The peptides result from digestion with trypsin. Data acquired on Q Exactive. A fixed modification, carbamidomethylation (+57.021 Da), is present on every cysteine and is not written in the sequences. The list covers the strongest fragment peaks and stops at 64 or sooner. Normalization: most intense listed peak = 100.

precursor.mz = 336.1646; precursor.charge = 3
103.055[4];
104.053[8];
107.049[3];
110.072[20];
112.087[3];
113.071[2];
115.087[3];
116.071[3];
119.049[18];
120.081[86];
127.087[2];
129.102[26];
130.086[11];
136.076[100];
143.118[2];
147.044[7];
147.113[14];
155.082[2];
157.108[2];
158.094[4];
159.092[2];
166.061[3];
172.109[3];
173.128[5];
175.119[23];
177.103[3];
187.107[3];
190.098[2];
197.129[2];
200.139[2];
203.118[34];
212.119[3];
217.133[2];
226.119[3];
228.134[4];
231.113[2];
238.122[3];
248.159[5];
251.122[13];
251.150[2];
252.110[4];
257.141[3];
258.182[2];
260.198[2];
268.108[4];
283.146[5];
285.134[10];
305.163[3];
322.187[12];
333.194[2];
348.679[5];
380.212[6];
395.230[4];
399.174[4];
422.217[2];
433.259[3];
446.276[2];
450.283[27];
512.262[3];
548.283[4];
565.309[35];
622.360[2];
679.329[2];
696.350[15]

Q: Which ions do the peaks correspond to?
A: 175.119 -> y1 | 322.187 -> y2 | 450.283 -> y3 | 565.309 -> y4 | 696.350 -> y5 | 348.679 -> y5^2 | 422.217 -> y6^2 | 157.108 -> y1-18 | 158.094 -> y1-17 | 305.163 -> y2-17 | 433.259 -> y3-17 | 217.133 -> y3-17^2 | 548.283 -> y4-17 | 679.329 -> y5-17 | 283.146 -> a2 | 104.053 -> immonium M | 112.087 -> immonium R-17 | 120.081 -> immonium F | 136.076 -> immonium Y

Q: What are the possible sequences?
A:
  YFMDKFR, 0.99

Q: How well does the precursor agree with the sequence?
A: That is an error of -2.2 ppm, since the calculated m/z is 336.1654.

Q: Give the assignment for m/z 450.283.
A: At m/z 450.283: y3, corresponding to the last 3 residues (KFR), charge 1+.

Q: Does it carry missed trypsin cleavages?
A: Missed cleavage count: 1; located after K5.

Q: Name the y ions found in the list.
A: y1, y2, y3, y4, y5 and y6.